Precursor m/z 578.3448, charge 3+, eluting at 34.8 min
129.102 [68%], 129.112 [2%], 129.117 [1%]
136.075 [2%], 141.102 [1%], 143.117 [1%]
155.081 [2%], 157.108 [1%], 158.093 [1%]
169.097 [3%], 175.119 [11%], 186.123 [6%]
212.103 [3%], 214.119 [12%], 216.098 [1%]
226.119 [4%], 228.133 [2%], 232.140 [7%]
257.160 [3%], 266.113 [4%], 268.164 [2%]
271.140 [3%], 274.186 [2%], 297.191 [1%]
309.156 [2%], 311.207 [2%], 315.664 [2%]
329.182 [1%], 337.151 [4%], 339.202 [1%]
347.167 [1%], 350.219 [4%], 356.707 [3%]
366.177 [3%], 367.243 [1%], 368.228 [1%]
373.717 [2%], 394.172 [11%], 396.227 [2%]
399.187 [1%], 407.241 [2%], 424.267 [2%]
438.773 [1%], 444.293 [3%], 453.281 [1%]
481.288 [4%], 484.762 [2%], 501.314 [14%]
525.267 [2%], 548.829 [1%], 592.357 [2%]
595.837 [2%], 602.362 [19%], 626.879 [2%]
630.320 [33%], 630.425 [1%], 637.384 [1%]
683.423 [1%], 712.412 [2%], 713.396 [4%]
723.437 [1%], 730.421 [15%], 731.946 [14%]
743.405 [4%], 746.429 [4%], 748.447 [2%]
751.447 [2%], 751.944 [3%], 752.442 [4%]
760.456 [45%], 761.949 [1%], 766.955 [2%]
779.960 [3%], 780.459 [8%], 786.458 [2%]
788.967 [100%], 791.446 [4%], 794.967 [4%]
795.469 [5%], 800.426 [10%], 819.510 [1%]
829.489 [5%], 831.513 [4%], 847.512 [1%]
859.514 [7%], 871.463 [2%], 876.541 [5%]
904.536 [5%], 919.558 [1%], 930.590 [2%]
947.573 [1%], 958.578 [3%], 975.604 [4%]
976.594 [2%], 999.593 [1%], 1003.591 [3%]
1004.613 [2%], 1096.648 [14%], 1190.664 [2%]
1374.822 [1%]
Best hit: [Carbamidomethyl]-VGGPLRPGIVQTGGIVR (0.80)
Observed mass: 1732.013 Da
Peak assignments:
175.119	y(1) +R
274.186	y(2) +V
444.293	y(4) +GI
501.314	y(5) +G
602.362	y(6) +T
730.421	y(7) +Q
829.489	y(8) +V
999.593	y(10) +GI
1096.648	y(11) +P
548.829	y(11)^2+
626.879	y(12)^2+ +R
683.423	y(13)^2+ +L
731.946	y(14)^2+ +P
760.456	y(15)^2+ +G
788.967	y(16)^2+ +G
214.119	b(2) +[Carbamidomethyl]-VG
271.140	b(3) +G
637.384	b(6) +PLR
791.446	b(8) +PG
396.227	b(8)^2+
904.536	b(9) +I
779.960	b(16)^2+
157.108	y(1)-18
158.093	y(1)-17
257.160	y(2)-17
712.412	y(7)-18
713.396	y(7)-17
356.707	y(7)-18^2+
723.437	y(14)-17^2+
751.447	y(15)-18^2+
751.944	y(15)-17^2+
780.459	y(16)-17^2+
129.102	a(1)
186.123	a(2)
876.541	a(9)
155.081	internal-GP
212.103	internal-GGP
216.098	internal-TGG
228.133	internal-VQ
268.164	internal-GPL
329.182	internal-VQT
367.243	internal-PLR
424.267	internal-GPLR
129.112	imm. R
752.442	y(15)-17^2+ isotope

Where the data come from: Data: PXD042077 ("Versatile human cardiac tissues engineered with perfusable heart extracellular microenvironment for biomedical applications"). Origin (species): Sus scrofa domesticus. Recorded for this sample: material: decellularized heart extracellular matrix hydrogel. Proteolysis: trypsin. Instrument: Q Exactive HF (fragmentation by HCD).